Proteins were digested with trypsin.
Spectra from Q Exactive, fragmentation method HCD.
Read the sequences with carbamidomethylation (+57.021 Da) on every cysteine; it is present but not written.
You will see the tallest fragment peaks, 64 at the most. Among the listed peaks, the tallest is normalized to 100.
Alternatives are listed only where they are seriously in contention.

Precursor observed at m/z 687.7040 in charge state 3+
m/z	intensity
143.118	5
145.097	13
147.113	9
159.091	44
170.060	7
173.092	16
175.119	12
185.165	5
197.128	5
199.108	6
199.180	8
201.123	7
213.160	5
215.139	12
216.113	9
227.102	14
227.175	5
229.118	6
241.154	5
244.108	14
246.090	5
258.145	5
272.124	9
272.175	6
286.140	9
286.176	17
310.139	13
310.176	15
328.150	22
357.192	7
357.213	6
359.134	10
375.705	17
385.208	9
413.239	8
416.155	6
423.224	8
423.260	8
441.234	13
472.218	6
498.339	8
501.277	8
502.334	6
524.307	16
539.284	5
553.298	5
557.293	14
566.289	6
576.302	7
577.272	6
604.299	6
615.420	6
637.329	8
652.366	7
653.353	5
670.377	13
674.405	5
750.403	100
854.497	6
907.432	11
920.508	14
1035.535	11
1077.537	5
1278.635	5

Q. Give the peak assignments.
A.
145.097 → a2
147.113 → y1
159.091 → immonium W
173.092 → b2
185.165 → int VI-CO
197.128 → int TL-H2O
199.108 → int PE-CO
199.180 → int II-CO
201.123 → int ID-CO
213.160 → int VI
215.139 → int TL
216.113 → int GW-CO
227.102 → int PE
227.175 → int II
229.118 → int ID
244.108 → int GW
272.124 → int DGV
286.140 → int IDG
286.176 → b3
310.139 → int PET-H2O
310.176 → y2
328.150 → int PET
357.192 → int IGW
359.134 → int GWD
375.705 → y6^2+
385.208 → int IDGV
413.239 → int AIID
416.155 → int GWDG
423.260 → y3
441.234 → int IPET
472.218 → int IGWD
524.307 → y4
553.298 → b6-H2O
604.299 → int PETLY
652.366 → b7-H2O
653.353 → y5
670.377 → b7
750.403 → y6
920.508 → y8
1035.535 → y9
1278.635 → y11

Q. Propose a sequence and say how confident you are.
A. TAIIDGVIGWDGIPETLYK [0.99]

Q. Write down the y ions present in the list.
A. y1, y2, y3, y4, y5, y6, y8, y9 and y11.